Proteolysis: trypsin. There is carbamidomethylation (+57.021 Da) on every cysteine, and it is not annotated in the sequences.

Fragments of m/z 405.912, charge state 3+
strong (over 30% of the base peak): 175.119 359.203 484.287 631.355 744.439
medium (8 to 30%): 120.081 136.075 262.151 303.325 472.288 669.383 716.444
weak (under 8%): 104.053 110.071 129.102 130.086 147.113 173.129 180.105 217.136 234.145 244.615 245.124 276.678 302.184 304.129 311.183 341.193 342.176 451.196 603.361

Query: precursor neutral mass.
Mass (neutral) 1214.714 Da, computed as (m/z − 1.00728) × 3.

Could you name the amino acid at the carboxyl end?
Arginine (R)

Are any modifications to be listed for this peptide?
No modification to report.

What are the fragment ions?
ion	m/z
y1	175.119
y2	262.151
y3	359.203
y3++	180.105
y4	472.288
b4	484.287
b5	631.355
b6	744.439
y2-NH3	245.124
y3-H2O	341.193
y3-NH3	342.176
b2-NH3++	120.081
a5	603.361
a6	716.444

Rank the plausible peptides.
VRIDFIIPSR - confident

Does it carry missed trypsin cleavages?
1; cleavage was missed after R2.

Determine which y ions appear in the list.
y1, y2, y3 and y4.

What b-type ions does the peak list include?
b4, b5 and b6.